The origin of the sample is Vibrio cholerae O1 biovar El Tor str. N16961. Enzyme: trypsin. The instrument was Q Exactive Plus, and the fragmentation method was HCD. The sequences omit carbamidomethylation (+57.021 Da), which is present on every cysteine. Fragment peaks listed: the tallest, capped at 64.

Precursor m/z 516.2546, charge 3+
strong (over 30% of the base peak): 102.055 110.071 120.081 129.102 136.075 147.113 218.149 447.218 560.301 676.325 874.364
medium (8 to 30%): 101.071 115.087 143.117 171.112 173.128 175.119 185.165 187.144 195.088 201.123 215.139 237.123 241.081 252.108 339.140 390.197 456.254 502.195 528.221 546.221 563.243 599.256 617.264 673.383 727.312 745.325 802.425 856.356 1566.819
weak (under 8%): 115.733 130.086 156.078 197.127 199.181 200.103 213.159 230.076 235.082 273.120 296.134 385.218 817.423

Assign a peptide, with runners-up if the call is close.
{"GHTYSAQELLGGDAK": "high"}

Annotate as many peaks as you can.
101.071 Imm-Q, 102.055 Imm-E, 110.071 Imm-H, 129.102 y1-H2O, 130.086 y1-NH3, 136.075 Imm-Y, 143.117 internal LG-CO, 147.113 y1, 171.112 internal LG, 195.088 b2, 200.103 internal AQ, 201.123 y2-NH3, 218.149 y2, 230.076 internal GGD, 296.134 b3, 390.197 y4, 447.218 y5, 528.221 b5-H2O, 546.221 b5, 560.301 y6, 599.256 b6-H2O, 617.264 b6, 673.383 y7, 727.312 b7-H2O, 745.325 b7, 802.425 y8, 856.356 b8-H2O, 874.364 b8

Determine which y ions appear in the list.
y1, y2, y4, y5, y6, y7 and y8.

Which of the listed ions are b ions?
b2, b3, b5, b6, b7 and b8.

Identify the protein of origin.
Phosphatidylserine decarboxylase proenzyme (psd, Q9KV19), residues 108 to 122.